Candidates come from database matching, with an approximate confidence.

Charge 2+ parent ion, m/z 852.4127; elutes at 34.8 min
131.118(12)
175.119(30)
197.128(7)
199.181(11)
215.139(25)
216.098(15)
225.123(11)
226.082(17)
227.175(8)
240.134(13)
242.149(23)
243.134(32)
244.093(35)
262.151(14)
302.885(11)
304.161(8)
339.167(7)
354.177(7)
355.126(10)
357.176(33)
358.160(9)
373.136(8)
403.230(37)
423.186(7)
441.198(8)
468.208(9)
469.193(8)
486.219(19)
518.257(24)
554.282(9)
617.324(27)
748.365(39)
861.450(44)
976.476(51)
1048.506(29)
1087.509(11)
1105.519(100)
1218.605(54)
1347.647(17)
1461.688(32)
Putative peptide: LQ[Deamidated]NEIEDLMVDVER [95%]
Modified residues: deamidation on Q2
Formula: C71H118N18O28S
Calculated monoisotopic mass: 1702.8084 Da
Precursor error: +1.5 ppm
Bond coverage: 12 of 13
Assignments: y1 (175.12), y2 (304.16), y3 (403.23), y4 (518.26), y5 (617.32), y6 (748.37), y7 (861.45), y8 (976.48), y9 (1105.52), y10 (1218.61), y11 (1347.65), y12 (1461.69), b2 (243.13), b3 (357.18), b4 (486.22), b2-H2O (225.12), b3-H2O (339.17), b4-H2O (468.21), b4-NH3 (469.19), a2 (215.14), internal Q[Deamidated]N-CO (216.10), internal Q[Deamidated]N (244.09), internal Q[Deamidated]NE-H2O (355.13), internal IED (358.16), internal Q[Deamidated]NE (373.14)

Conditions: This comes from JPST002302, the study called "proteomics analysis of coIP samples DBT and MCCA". Taxon: Mus musculus. Sample conditions: treatment: IgG control pull-down. The enzyme used for digestion was trypsin. The instrument was Q Exactive, and the fragmentation method was HCD.